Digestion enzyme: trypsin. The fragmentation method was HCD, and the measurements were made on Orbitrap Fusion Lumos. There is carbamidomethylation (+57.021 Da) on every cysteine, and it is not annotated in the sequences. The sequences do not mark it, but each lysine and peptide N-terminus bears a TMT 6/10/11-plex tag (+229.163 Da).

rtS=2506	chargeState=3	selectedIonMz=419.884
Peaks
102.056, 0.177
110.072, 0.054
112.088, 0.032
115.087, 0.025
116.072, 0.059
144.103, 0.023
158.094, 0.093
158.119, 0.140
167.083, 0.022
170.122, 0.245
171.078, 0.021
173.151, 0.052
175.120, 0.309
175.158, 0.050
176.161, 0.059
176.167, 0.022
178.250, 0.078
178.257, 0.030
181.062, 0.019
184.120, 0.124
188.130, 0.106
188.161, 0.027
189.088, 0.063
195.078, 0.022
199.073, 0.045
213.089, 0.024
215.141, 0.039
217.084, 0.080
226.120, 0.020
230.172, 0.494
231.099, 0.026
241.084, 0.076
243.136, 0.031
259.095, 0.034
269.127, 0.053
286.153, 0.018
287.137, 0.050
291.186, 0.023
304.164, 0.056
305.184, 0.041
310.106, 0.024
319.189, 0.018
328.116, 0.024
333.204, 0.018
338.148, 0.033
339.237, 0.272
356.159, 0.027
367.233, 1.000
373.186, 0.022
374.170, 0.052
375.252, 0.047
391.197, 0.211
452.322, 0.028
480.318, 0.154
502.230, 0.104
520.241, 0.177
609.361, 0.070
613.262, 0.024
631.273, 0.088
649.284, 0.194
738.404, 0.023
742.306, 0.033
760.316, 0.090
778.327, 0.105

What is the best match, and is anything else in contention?
HLEEESQ[+0.9840]R
P(correct): 99%

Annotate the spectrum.
102.056 imm(E); 110.072 imm(H); 112.088 imm(R-NH3); 158.094 y1-NH3; 175.120 y1; 184.120 b1²⁺; 189.088 int. ES-CO; 199.073 int. ES-H2O; 215.141 int. LE-CO; 217.084 int. ES; 230.172 intact tag; 231.099 int. EE-CO; 241.084 int. EE-H2O; 243.136 int. LE; 259.095 int. EE; 286.153 y2-H2O; 287.137 y2-NH3; 304.164 y2; 305.184 b3²⁺; 339.237 a1; 367.233 b1; 373.186 y3-H2O; 374.170 y3-NH3; 391.197 y3; 452.322 a2; 480.318 b2; 502.230 y4-H2O; 520.241 y4; 609.361 b3; 631.273 y5-H2O; 649.284 y5; 738.404 b4; 760.316 y6-H2O; 778.327 y6

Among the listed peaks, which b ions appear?
b1, b2, b3 and b4.

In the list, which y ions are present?
y1, y2, y3, y4, y5 and y6.

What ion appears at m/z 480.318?
That peak, m/z 480.318, is b2: the first 2 residues (HL), charge 1+.

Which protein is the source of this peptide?
Methyl-accepting chemotaxis sensory transducer (Dhaf_3136, B8G098), residues 423 to 430.